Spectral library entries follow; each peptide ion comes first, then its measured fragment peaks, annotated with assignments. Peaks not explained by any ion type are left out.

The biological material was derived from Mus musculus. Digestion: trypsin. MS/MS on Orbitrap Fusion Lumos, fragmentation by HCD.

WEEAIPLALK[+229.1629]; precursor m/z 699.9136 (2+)
159.09: 176 = imm. W; 183.15: 48 = internal-IP-CO; 201.09: 44 = internal-EA; 211.14: 45 = internal-IP; 230.17: 120 = intact tag;
259.09: 31 = internal-EE; 282.18: 60 = internal-AIP; 288.13: 58 = a2+; 312.12: 36 = internal-EEA-H2O; 316.13: 169 = b2+;
330.13: 82 = internal-EEA; 376.28: 256 = y1+; 445.17: 143 = b3+; 489.36: 152 = y2+; 516.21: 70 = b4+;
560.40: 219 = y3+; 629.29: 17 = b5+; 673.48: 96 = y4+; 770.53: 1000 = y5+; 883.62: 40 = y6+;
1083.70: 19 = y8+
P(correct): 0.99

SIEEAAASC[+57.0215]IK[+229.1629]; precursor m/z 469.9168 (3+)
133.04: 100 = imm. C(cam); 143.08: 28 = internal-AA; 173.13: 490 = a2+; 201.09: 31 = internal-EA; 201.12: 94 = b2+;
230.17: 149 = intact tag; 231.10: 39 = internal-EE-CO; 241.08: 63 = internal-EE-H2O; 243.13: 29 = internal-IE; 248.07: 46 = internal-SC[+57.0215];
259.09: 92 = internal-EE; 312.12: 139 = internal-EEA-H2O; 312.16: 23 = b3-H2O+; 330.13: 102 = internal-EEA; 330.17: 38 = b3+;
359.25: 25 = y1-NH3+; 376.28: 1000 = y1+; 401.17: 30 = internal-EEAA; 441.20: 24 = b4-H2O+; 459.21: 26 = b4+;
489.36: 535 = y2+; 512.24: 51 = b5-H2O+; 530.25: 36 = b5+; 583.27: 46 = b6-H2O+; 601.28: 28 = b6+;
649.39: 155 = y3+; 736.42: 144 = y4+; 789.45: 22 = y5-H2O+; 807.46: 72 = y5+; 878.50: 27 = y6+
P(correct): 0.99

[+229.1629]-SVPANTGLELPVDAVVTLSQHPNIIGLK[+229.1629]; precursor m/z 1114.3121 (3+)
212.10: 88 = internal-PN; 230.17: 278 = intact tag; 235.12: 49 = internal-HP; 283.14: 49 = internal-PAN; 312.16: 279 = internal-PVD;
317.20: 296 = b1+; 325.19: 86 = internal-PNI; 376.28: 301 = y1+; 383.19: 223 = internal-PVDA; 388.28: 204 = a2+;
416.27: 427 = b2+; 482.26: 104 = internal-PVDAV; 489.36: 108 = y2+; 546.38: 404 = y3+; 584.36: 92 = b4+;
659.47: 240 = y4+; 698.40: 125 = b5+; 772.55: 117 = y5+; 799.45: 105 = b6+; 856.47: 270 = b7+;
886.59: 119 = y6+; 969.56: 156 = b8+; 983.65: 1000 = y7+; 1070.60: 59 = a9+; 1098.60: 607 = b9+;
1120.70: 98 = y8+; 1211.68: 694 = b10+; 1231.74: 57 = y9-NH3+; 1335.79: 99 = y10+; 1522.83: 81 = b13+;
1549.92: 78 = y12+
P(correct): 0.99

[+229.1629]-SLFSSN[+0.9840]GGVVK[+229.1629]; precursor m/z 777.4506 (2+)
230.17: 1000 = intact tag; 289.21: 161 = a1+; 317.20: 650 = b1+; 376.28: 758 = y1+; 402.29: 260 = a2+;
412.28: 68 = b2-H2O+; 430.29: 556 = b2+; 475.34: 439 = y2+; 549.36: 177 = a3+; 574.41: 93 = y3+;
577.35: 441 = b3+; 631.43: 119 = y4+; 636.39: 65 = a4+; 664.39: 251 = b4+; 688.46: 922 = y5+;
723.42: 65 = a5+; 751.42: 112 = b5+; 768.45: 236 = p-H2O++; 803.48: 182 = y6+; 866.45: 877 = b6+;
890.51: 233 = y7+; 923.47: 128 = b7+; 952.49: 63 = a8+; 977.55: 481 = y8+; 980.49: 659 = b8+;
1051.56: 297 = a9+; 1079.56: 568 = b9+; 1124.61: 374 = y9+; 1178.63: 328 = b10+; 1237.70: 176 = y10+
P(correct): 0.99

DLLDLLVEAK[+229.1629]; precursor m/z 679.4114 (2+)
199.18: 59 = internal-LL-CO; 201.12: 636 = a2+; 227.18: 78 = internal-LL; 229.12: 656 = b2+; 230.17: 184 = intact tag;
324.19: 45 = b3-H2O+; 342.20: 411 = b3+; 376.28: 394 = y1+; 429.23: 28 = a4+; 439.22: 61 = b4-H2O+;
447.31: 645 = y2+; 455.29: 46 = internal-LLDL; 457.23: 497 = b4+; 542.32: 77 = a5+; 552.30: 29 = b5-H2O+;
558.35: 101 = y3-H2O+; 570.31: 155 = b5+; 576.36: 892 = y3+; 657.41: 27 = y4-H2O+; 675.42: 1000 = y4+;
683.40: 30 = b6+; 788.51: 554 = y5+; 901.59: 122 = y6+; 1016.62: 149 = y7+
P(correct): 0.99

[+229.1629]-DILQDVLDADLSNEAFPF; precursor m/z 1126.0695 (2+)
120.08: 53 = imm. F; 202.08: 36 = internal-SN; 229.12: 39 = internal-LD; 230.17: 48 = intact tag; 244.09: 94 = internal-QD;
245.13: 27 = y2-H2O+; 263.14: 571 = y2+; 302.10: 45 = internal-DAD; 315.13: 40 = internal-NEA; 331.12: 58 = internal-SNE;
345.20: 136 = b1+; 410.21: 35 = y3+; 415.18: 69 = internal-LDAD; 430.29: 60 = a2+; 458.28: 159 = b2+;
571.37: 237 = b3+; 699.42: 219 = b4+; 814.45: 1000 = b5+; 885.53: 53 = a6+; 913.52: 675 = b6+;
1026.60: 301 = b7+; 1141.63: 498 = b8+; 1212.67: 153 = b9+; 1309.68: 38 = b10-H2O+; 1327.69: 599 = b10+;
1440.78: 100 = b11+; 1509.80: 51 = b12-H2O+; 1527.80: 33 = b12+; 1770.89: 43 = b14+
P(correct): 0.99